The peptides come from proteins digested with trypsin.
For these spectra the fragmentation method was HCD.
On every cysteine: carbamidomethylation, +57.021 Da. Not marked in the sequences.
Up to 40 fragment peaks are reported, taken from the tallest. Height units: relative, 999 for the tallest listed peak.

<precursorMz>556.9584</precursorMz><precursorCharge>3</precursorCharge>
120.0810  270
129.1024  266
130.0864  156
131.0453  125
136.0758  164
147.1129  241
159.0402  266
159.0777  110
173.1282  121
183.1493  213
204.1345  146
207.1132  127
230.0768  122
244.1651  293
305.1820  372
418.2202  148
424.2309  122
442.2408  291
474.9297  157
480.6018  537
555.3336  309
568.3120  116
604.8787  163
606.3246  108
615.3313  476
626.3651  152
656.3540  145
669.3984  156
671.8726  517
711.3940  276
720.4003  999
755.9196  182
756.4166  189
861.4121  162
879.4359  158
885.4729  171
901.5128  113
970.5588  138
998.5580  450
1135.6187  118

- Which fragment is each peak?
  y1	147.11
y2	204.13
y3	305.18
y4	442.24
y6	626.37
y10²⁺	615.33
y11²⁺	671.87
y12²⁺	720.40
y12³⁺	480.60
y13²⁺	755.92
b1	159.04
b2	230.08
y1-H2O	129.10
y1-NH3	130.09
y4-H2O	424.23
y10-H2O²⁺	606.32
y12-H2O²⁺	711.39
a1	131.05
TG internal	159.08
FRN internal	418.22
immonium F	120.08
y13²⁺ 13C	756.42

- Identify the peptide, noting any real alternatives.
  1. (+43.01)-DAPLFRNWAIHTGK (confidence 99%)